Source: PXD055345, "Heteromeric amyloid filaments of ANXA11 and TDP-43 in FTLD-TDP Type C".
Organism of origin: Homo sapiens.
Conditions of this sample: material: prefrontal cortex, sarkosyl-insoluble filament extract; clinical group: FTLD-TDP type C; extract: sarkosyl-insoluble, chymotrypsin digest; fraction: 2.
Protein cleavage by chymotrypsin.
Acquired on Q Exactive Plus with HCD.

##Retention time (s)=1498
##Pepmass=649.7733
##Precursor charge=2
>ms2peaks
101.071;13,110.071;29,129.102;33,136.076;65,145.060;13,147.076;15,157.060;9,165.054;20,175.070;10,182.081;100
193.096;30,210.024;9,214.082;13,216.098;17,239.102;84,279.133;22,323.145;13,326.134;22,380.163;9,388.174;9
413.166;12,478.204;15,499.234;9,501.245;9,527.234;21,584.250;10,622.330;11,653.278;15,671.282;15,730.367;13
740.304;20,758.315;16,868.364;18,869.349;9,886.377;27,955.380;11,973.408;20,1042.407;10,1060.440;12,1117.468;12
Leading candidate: GQHGFGSSQSSGY - very strong
Formula: C54H75N17O21
Error: -0.2 ppm
Protein match: Filaggrin-2 (FLG2, Q5D862)
Species: Homo sapiens
Observed mass: 1297.532 Da
Peak annotations:
mz,ion
182.081,y1
239.102,y2
326.134,y3
413.166,y4
323.145,b3
380.163,b4
527.234,b5
584.250,b6
671.282,b7
758.315,b8
886.377,b9
973.408,b10
1060.440,b11
1117.468,b12
653.278,b7-H2O
740.304,b8-H2O
868.364,b9-H2O
869.349,b9-NH3
478.204,b10-H2O^2+
145.060,internal GS
147.076,internal SS-CO
157.060,internal SS-H2O
175.070,internal SS
216.098,internal SQ
101.071,immonium Q
110.071,immonium H
136.076,immonium Y